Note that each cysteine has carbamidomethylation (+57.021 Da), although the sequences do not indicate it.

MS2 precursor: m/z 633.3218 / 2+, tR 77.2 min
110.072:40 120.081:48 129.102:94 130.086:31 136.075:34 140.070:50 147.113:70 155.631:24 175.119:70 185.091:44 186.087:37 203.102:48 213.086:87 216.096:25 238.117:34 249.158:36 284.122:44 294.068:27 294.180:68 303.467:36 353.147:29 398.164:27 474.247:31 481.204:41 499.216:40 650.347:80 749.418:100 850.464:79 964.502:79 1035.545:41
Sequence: ETANTVNELFK - 99%
Chemical formula: C55H88N14O20
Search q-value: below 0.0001
Protein match: DUF2624 domain-containing protein (BATR1942_10870, A0ABM5LZ27)
Position in protein: 70-80
Taxon: Bacillus atrophaeus
Precursor neutral mass: 1264.629 Da
Residues whose order the peaks leave open: E1-T2, N7-L9
Marked peaks: 147.113 -> y1, 294.180 -> y2, 650.347 -> y5, 749.418 -> y6, 850.464 -> y7, 964.502 -> y8, 1035.545 -> y9, 129.102 -> y1-H2O, 130.086 -> y1-NH3, 474.247 -> y8-NH3²⁺, 213.086 -> b2-H2O, 284.122 -> b3-H2O, 398.164 -> b4-H2O, 499.216 -> b5-H2O, 203.102 -> a2, 186.087 -> int(AN), 216.096 -> int(NT), 120.081 -> Imm-F

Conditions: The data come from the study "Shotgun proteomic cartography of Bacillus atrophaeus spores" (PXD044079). Species sampled: Bacillus atrophaeus ATCC 9372. Protease used: trypsin. The measurements were made on Q Exactive HF.